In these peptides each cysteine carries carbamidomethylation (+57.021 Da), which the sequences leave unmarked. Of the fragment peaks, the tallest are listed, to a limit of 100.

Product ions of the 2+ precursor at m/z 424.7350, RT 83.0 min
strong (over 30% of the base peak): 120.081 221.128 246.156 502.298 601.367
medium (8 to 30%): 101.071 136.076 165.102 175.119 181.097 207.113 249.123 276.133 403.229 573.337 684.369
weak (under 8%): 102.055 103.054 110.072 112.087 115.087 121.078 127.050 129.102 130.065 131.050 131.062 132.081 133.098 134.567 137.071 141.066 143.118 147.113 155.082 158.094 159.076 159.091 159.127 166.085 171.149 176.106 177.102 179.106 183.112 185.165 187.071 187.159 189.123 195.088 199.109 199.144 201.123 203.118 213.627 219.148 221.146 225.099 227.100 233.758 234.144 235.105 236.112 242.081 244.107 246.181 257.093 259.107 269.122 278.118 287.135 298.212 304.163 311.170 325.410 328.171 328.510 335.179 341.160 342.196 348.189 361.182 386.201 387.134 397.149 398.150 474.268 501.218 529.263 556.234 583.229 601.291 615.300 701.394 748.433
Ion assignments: 175.119 (y1); 246.156 (y2); 361.182 (y3); 474.268 (y4); 573.337 (y5); 701.394 (y6); 276.133 (b2); 158.094 (y1-NH3); 684.369 (y6-NH3); 342.196 (y6-H2O^2+); 259.107 (b2-NH3); 101.071 (imm Q); 112.087 (imm R-NH3); 120.081 (imm F)
Putative IDs:
1) FQVIDAR 99%
Modified residues: none; Calculated mass: 847.4552 Da; Mass error: +0.3 ppm; Intensity explained: 33%; Protein: Sulfurtransferase (LOC112286790, A9SGZ1); Residues: 317-323; Organism: Physcomitrium patens; Stretches of unproven order: none
Further peaks fit a co-eluting peptide: TFVVVER (2+), giving 249.123 (b2); 304.163 (y2); 348.189 (b3); 403.229 (y3); 502.298 (y4); 601.367 (y5); 748.433 (y6)

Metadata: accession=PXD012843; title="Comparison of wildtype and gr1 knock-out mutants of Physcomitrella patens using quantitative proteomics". The sample under study is from Physcomitrium patens. Sample details: material: protonema; treatment: high light; time: 1 h; mixed genotypes: wild type background (plastid roGFP2 sensor line) and gr1 knockout. Protease: trypsin. The fragmentation method was HCD, and the measurements were made on Q Exactive.